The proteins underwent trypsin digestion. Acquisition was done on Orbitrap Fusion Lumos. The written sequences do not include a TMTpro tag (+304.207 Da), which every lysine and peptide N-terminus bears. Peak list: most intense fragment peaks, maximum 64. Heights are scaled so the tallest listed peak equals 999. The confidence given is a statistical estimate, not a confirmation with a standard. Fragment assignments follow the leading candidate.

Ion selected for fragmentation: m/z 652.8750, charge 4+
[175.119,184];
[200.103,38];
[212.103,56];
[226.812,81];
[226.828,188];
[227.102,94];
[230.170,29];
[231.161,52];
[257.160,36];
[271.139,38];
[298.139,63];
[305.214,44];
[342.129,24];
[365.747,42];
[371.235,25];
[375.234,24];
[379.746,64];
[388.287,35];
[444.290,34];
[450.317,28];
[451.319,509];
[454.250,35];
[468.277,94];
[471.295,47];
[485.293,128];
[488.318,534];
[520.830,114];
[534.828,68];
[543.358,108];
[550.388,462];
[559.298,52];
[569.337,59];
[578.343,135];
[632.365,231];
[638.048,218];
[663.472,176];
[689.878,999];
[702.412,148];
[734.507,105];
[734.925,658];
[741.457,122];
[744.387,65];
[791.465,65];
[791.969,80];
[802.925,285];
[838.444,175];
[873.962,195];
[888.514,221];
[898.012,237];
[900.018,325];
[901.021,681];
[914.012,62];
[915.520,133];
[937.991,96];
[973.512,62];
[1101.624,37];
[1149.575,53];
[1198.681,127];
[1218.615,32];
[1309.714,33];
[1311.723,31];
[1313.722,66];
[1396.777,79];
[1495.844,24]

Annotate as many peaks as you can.
689.878 [b6++] | 451.319 [y1] | 550.388 [y2] | 802.925 [b8++] | 632.365 [b5++] | 873.962 [b10++] | 663.472 [y3] | 838.444 [b9++] | 734.507 [y4] | 937.991 [b11++] | 468.277 [b1] | 744.387 [b3] | 298.139 [internal PEA] | 973.512 [b12++] | 305.214 [intact tag] | 271.139 [internal AAQ] | 342.129 [internal DPE]

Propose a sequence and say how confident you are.
- YFESKDPEAAQALVK 99%